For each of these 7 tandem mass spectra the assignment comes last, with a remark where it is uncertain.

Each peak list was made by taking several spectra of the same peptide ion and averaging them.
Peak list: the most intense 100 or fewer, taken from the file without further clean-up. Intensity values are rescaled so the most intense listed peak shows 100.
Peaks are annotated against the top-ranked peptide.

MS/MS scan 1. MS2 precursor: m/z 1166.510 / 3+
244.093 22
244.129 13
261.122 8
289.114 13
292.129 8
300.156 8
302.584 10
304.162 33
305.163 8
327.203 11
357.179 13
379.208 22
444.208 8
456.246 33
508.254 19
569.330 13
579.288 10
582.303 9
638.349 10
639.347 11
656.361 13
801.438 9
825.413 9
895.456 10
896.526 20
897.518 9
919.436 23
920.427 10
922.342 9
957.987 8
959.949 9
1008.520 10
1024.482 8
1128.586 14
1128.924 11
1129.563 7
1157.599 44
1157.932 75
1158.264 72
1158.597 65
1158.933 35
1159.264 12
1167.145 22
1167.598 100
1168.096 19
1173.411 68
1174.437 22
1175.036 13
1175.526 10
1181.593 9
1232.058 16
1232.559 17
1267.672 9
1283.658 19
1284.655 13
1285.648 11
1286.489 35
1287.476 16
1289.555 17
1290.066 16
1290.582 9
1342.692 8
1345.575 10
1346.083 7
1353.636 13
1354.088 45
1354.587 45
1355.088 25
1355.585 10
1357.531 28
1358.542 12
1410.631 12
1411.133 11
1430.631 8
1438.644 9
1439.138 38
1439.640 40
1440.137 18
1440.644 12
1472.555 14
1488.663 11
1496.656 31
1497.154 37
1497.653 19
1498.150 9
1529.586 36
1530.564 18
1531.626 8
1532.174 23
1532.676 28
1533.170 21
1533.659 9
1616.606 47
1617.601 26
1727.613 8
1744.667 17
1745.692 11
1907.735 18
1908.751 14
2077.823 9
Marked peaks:
y2 304.162
y8 919.436
y25²⁺ 1438.644
b3 289.114
a3 261.122
y2 13C 305.163
y8 13C 920.427
Sequence: SSNFADGIEDDNWEEQAANRLTDAMQGLDER - 90%
Intensity explained: 5% | Cleavages seen: 4 of 30 | Stretches of unproven order: S1-N3, F4-D6, G7-D23, A24-D29, E30-R31

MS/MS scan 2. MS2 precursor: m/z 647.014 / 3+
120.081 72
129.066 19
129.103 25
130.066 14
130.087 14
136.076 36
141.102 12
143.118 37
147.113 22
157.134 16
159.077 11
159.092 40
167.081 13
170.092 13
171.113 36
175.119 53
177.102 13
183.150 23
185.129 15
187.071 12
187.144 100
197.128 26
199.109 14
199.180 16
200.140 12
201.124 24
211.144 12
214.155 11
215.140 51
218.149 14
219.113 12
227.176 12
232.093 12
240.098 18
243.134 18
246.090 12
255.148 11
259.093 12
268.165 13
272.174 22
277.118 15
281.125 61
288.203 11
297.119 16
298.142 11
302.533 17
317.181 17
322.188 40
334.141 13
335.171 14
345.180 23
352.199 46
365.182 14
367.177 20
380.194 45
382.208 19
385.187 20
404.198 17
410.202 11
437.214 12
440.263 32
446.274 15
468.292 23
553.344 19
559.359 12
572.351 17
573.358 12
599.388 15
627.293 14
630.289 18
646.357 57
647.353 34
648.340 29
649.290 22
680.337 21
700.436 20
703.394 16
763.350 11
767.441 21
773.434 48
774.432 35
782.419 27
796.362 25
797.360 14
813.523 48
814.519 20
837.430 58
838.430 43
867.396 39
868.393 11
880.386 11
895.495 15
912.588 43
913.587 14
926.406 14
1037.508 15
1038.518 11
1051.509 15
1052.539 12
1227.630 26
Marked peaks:
y1 147.113
y2 218.149
y4 468.292
y7 767.441
y12 1227.630
b2 215.140
y1-H2O 129.103
y1-NH3 130.087
y2-H2O 200.140
y2-NH3 201.124
y10-NH3 1052.539
b2-H2O 197.128
a2 187.144
imm W 159.092
Sequence: TLPTWIASNSTEAVHIAK - 90%
Intensity explained: 18% | Cleavages seen: 6 of 17 | Stretches of unproven order: T1-L2, P3-I6, A7-T11, E12-V14, H15-I16

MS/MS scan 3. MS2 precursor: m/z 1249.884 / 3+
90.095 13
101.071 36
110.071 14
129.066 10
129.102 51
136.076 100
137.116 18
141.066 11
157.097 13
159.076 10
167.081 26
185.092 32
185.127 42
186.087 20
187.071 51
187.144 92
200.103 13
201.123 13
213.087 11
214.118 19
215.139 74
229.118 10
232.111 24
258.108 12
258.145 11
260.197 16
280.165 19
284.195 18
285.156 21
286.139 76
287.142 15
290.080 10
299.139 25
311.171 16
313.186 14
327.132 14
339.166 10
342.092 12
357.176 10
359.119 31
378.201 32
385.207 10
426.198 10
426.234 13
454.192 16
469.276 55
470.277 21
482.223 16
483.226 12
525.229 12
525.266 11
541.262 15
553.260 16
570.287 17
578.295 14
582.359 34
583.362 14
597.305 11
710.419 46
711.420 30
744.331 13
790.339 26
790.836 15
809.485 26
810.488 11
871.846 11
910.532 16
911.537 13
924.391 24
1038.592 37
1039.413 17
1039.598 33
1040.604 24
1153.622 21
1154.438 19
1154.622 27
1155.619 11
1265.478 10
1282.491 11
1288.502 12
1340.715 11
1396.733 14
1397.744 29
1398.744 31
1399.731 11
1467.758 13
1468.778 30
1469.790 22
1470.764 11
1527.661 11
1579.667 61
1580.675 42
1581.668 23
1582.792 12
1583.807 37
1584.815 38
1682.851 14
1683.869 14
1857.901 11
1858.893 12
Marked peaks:
y2 260.197
y6 578.295
y9 924.391
y10 1039.413
y11 1154.438
y12 1282.491
y15 1579.667
y15²⁺ 790.339
b2 215.139
b3 378.201
b4 541.262
b13 1527.661
y9-NH3²⁺ 454.192
y12-NH3 1265.478
a2 187.144
int. GAE 258.108
int. IQD 357.176
int. QDD 359.119
int. PSIQ 426.234
imm Q 101.071
imm Y 136.076
y15²⁺ 13C 790.836
y15 13C 1580.675
y15 13C2 1581.668
Sequence: TLYYQNTRDGAEDAQDDLVPSIQDDGC(+57.02)ESGACKI - 90%
Intensity explained: 32% | Cleavages seen: 11 of 33 | Stretches of unproven order: T1-L2, Q5-D13, A14-V19, P20-I22, G26-E28, S29-C32, K33-I34

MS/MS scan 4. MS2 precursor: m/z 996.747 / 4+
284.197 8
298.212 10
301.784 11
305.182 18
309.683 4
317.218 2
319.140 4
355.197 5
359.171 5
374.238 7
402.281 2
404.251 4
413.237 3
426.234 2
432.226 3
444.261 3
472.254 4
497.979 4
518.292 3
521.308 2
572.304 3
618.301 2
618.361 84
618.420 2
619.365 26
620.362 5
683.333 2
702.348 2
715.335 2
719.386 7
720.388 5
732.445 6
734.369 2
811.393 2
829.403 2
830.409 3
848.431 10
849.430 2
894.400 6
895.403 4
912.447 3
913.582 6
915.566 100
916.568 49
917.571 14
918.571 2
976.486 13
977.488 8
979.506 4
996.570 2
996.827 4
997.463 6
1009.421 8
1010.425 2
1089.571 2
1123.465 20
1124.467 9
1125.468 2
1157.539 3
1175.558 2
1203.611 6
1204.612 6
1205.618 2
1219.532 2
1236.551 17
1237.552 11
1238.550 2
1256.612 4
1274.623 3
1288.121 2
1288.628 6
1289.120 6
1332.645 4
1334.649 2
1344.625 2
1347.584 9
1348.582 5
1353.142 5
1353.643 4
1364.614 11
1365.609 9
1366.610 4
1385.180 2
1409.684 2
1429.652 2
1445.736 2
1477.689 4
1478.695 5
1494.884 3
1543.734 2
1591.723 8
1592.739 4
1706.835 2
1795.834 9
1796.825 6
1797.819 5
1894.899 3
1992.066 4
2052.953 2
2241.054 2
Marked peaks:
y34²⁺ 1706.835
b6 572.304
b9 829.403
b13 1175.558
b14 1274.623
b16 1478.695
b4-H2O 355.197
b5-H2O 426.234
b7-H2O 683.333
b9-H2O 811.393
b10-H2O 912.447
b13-H2O 1157.539
b14-H2O 1256.612
int. GFN 319.140
int. GFNI 432.226
Sequence: TASLAQEGATSSAVGFNIQLNDC(+57.02)DTNVASKAAVAFLGTAI - 60%

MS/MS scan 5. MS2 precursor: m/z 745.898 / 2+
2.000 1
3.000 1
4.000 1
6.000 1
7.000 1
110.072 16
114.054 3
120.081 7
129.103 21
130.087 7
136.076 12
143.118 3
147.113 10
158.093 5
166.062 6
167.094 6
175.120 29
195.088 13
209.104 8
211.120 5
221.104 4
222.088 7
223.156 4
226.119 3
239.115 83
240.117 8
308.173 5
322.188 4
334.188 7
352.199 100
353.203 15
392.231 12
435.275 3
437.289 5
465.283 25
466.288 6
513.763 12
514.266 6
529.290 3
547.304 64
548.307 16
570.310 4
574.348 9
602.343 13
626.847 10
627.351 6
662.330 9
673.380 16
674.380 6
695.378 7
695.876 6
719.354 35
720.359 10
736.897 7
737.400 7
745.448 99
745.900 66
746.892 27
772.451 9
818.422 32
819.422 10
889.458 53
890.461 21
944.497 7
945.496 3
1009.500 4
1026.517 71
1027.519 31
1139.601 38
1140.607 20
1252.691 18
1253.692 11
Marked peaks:
y1 175.120
y5 547.304
y6 662.330
y7 719.354
y8 818.422
y9 889.458
y10 1026.517
y10²⁺ 513.763
y11 1139.601
y11²⁺ 570.310
y12 1252.691
y12²⁺ 626.847
y13²⁺ 695.378
b2 239.115
b3 352.199
b4 465.283
b5 602.343
b6 673.380
b7 772.451
b9 944.497
y1-NH3 158.093
y10-NH3 1009.500
b2-H2O 221.104
b3-H2O 334.188
a2 211.120
a4 437.289
a5 574.348
p-H2O²⁺ 736.897
p²⁺ 745.900
int. HA 209.104
int. HAV 308.173
int. LHA 322.188
int. LLHA 435.275
imm H 110.072
b2 13C 240.117
b3 13C 353.203
b4 13C 466.288
y10²⁺ 13C 514.266
y5 13C 548.307
y12²⁺ 13C 627.351
b6 13C 674.380
y13²⁺ 13C 695.876
y7 13C 720.359
p-H2O²⁺ 13C 737.400
y8 13C 819.422
y9 13C 890.461
b9 13C 945.496
y10 13C 1027.519
y11 13C 1140.607
y12 13C 1253.692
Sequence: THLLHAVGN(+0.98)GIMAR - 99%
Intensity explained: 80% | Cleavages seen: 10 of 13 | Stretches of unproven order: G10-A13

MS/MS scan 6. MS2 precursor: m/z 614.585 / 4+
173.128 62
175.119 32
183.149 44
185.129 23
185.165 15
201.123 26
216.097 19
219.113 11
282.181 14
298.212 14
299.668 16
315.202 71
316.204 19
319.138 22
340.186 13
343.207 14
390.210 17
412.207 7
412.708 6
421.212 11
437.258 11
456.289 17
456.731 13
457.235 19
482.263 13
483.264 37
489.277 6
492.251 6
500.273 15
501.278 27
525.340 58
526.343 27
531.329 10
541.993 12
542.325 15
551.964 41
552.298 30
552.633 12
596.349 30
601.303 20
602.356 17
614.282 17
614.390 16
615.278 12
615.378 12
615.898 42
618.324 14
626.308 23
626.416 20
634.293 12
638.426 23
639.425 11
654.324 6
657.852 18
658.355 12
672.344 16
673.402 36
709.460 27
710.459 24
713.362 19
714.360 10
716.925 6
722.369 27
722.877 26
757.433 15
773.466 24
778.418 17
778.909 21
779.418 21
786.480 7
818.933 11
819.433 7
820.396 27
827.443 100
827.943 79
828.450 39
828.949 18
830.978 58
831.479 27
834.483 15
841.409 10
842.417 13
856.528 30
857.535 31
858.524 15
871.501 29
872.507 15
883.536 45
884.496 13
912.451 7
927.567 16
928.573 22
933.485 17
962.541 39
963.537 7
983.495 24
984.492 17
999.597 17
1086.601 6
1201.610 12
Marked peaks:
y1 175.119
y4 531.329
y7 871.501
y9 1086.601
y10 1201.610
y10²⁺ 601.303
y11²⁺ 657.852
y12²⁺ 722.369
y13²⁺ 778.909
y14²⁺ 827.443
y14³⁺ 551.964
b2 201.123
b6 618.324
y6-NH3 757.433
y12-H2O²⁺ 713.362
y14-NH3²⁺ 818.933
b7-NH3 672.344
a2 173.128
int. ALP 282.181
int. FGN 319.138
int. PLE 340.186
y14³⁺ 13C 552.298
y14³⁺ 13C2 552.633
y11²⁺ 13C 658.355
y12²⁺ 13C 722.877
y13²⁺ 13C 779.418
y14-NH3²⁺ 13C 819.433
y14²⁺ 13C 827.943
y14²⁺ 13C2 828.450
y14²⁺ 13C3 828.949
y7 13C 872.507
Sequence: TVFGNVALPLELDNTPKDEVKR - 99%
Intensity explained: 36% | Cleavages seen: 11 of 21 | Stretches of unproven order: T1-V2, F3-V6, A7-L8, N14-T15, P16-D18, E19-K21

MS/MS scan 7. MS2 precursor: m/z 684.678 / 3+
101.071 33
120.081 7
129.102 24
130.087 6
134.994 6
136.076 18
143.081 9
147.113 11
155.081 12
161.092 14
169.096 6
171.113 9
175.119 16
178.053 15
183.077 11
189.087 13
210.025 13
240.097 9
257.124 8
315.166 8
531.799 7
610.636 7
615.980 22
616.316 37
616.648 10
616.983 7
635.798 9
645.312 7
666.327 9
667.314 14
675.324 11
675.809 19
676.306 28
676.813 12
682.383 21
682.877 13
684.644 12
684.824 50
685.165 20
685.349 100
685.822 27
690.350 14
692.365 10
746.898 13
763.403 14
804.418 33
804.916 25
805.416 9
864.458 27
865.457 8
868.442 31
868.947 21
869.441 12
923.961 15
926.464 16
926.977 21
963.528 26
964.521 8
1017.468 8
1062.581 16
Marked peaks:
y1 175.119
y6 692.365
y7 763.403
y8 864.458
y9 963.528
y10 1062.581
y10²⁺ 531.799
y13²⁺ 682.383
y14²⁺ 746.898
y15²⁺ 804.418
y16²⁺ 868.442
b2 189.087
y17-NH3²⁺ 923.961
a2 161.092
imm Q 101.071
y13²⁺ 13C 682.877
y15²⁺ 13C 804.916
y15²⁺ 13C2 805.416
y8 13C 865.457
y16²⁺ 13C 868.947
y16²⁺ 13C2 869.441
y9 13C 964.521
Sequence: TSQQDESTLVVTASKQSSR - 99%
Intensity explained: 38% | Cleavages seen: 11 of 18 | Stretches of unproven order: T1-S2, S7-L9, S14-S18

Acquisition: Source species: Escherichia coli. Fragmented by HCD.